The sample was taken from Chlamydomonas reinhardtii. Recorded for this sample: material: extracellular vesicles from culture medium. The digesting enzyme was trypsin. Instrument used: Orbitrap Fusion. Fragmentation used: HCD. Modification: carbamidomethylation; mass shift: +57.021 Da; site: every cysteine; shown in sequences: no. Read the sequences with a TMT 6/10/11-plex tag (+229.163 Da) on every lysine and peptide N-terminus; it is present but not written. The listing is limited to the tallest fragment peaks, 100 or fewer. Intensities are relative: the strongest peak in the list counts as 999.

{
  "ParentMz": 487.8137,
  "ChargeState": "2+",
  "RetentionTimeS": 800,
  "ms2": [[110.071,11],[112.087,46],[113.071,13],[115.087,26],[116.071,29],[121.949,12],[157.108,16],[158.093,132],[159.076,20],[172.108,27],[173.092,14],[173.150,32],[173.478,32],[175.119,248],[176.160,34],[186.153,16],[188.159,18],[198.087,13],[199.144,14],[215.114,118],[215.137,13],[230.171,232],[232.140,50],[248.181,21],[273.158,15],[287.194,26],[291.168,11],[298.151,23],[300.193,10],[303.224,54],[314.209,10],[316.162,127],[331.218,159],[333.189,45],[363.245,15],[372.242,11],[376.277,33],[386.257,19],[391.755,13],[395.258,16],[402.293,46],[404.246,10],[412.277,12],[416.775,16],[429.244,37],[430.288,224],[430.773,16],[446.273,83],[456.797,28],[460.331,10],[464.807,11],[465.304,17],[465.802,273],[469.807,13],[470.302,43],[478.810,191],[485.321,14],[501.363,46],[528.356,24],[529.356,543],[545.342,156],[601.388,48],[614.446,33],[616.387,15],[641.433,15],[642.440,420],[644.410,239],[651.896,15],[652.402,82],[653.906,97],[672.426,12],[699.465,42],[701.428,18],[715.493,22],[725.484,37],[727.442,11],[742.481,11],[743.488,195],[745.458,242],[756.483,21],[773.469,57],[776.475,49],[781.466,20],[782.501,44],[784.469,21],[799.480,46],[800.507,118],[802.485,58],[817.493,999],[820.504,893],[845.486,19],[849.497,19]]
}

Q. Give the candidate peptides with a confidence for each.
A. TVVLTGR 99%

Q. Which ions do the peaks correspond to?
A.
mz,ion
175.12,y1
232.14,y2
333.19,y3
446.27,y4
545.34,y5
644.41,y6
331.22,b1
430.29,b2
529.36,b3
642.44,b4
743.49,b5
800.51,b6
157.11,y1-H2O
158.09,y1-NH3
215.11,y2-NH3
316.16,y3-NH3
429.24,y4-NH3
412.28,b2-H2O
725.48,b5-H2O
782.50,b6-H2O
303.22,a1
402.29,a2
501.36,a3
614.45,a4
715.49,a5
478.81,parent-H2O++
159.08,internal-TG
199.14,internal-VV
215.14,internal-LT
314.21,internal-VLT
112.09,immonium R-NH3
230.17,whole tag